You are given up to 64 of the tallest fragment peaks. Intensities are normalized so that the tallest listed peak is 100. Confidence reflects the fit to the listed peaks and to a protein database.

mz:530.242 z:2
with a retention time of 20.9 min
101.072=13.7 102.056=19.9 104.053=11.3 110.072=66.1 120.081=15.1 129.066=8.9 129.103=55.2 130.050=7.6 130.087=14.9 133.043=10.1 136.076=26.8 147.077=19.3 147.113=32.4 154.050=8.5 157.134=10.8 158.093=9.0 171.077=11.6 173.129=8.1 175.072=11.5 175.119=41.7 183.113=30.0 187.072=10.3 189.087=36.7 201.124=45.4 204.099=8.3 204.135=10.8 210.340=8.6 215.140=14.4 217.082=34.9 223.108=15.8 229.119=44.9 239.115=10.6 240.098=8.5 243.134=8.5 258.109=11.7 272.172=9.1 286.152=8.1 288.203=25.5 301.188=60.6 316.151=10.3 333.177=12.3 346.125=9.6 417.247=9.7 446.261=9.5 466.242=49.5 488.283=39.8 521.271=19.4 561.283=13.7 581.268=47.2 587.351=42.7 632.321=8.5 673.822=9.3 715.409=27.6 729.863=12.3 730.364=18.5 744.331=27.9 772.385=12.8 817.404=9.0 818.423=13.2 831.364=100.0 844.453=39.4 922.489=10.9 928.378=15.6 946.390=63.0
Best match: LDSYDYQR
Confidence: 99%
Other possibilities: n/a
Formula: C46H66N12O17; Theoretical neutral mass: 1058.4669 Da; Explained intensity: 35%; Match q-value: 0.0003; Neutral mass: 1058.469 Da; Cleavage: one end was not made by the enzyme
Identified fragments: 831.364 -> y6, 946.390 -> y7, 466.242 -> y3, 581.268 -> y4, 201.124 -> a2, 229.119 -> b2, 175.119 -> y1, 744.331 -> y5, 136.076 -> imm(Y), 928.378 -> y7-18, 101.072 -> imm(Q), 316.151 -> b3, 158.093 -> y1-17, 286.152 -> y2-17

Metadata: The analysed material came from Actinia fragacea. Conditions of this sample: extract: SDT buffer protein extract, trypsin digest. Digested with trypsin. Recorded with HCD fragmentation (instrument: Q Exactive HF).